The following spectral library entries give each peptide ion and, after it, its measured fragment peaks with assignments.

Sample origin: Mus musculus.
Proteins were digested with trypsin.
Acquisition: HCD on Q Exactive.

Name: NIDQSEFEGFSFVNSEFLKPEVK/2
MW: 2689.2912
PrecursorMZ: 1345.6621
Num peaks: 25
198.449 6
200.140 17 a2
203.272 7
204.086 14
228.134 17 b2
244.091 11 int(DQ)
246.180 17 y2
273.393 9
273.759 9
326.172 12 int(PEV)
342.202 9
343.163 10 b3
472.278 100 y4
558.242 11 b5
600.370 33 y5
669.294 12 b6-18
860.525 15 y7
1190.634 23 y10
1289.704 20 y11
1523.801 26 y13
1727.888 39 y15
2003.989 14 y17
2005.002 27 y17 13C
2088.991 14
2220.046 20 y19
Reliability: almost certain, 99%